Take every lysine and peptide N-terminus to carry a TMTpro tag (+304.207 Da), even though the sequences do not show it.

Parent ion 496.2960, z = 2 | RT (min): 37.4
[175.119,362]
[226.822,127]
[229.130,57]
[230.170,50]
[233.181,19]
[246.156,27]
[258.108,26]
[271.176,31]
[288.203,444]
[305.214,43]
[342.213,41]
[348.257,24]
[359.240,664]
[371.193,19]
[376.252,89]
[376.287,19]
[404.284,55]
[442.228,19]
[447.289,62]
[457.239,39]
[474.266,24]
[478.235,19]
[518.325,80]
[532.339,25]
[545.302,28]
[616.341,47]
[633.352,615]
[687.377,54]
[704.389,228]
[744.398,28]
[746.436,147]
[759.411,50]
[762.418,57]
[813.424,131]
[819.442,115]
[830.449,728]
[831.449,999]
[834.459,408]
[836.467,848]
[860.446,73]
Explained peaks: 175.119 -> y1 +R; 246.156 -> y2 +A; 359.240 -> y3 +L; 474.266 -> y4 +D; 545.302 -> y5 +A; 616.341 -> y6 +A; 376.252 -> b1 +A; 447.289 -> b2 +A; 518.325 -> b3 +A; 633.352 -> b4 +D; 746.436 -> b5 +L; 229.130 -> y2-NH3; 342.213 -> y3-NH3; 457.239 -> y4-NH3; 348.257 -> a1; 258.108 -> int(AAD); 371.193 -> int(AADL); 305.214 -> whole tag
Proposed sequence: AAADLAR (near certain, 99%)
PTMs: only the fixed ones
Molecular formula: C36[13C]7H75N11[15N]2O13
Mass error: -0.8 ppm
Protein: Methyl-accepting chemotaxis protein (Bd3092, Q6MIQ9)
Organism: Bdellovibrio bacteriovorus
Observed mass: 990.577 Da
Stretches of unproven order: none

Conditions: Sampled organism(s): Bdellovibrio bacteriovorus HD100. Experimental condition: strain: HD100 and K-12 MG1655; material: cell pellet; genotype: wild type; medium: Ca/HEPES buffer. Proteins were subjected to digestion with trypsin. Acquired on Orbitrap Fusion Lumos.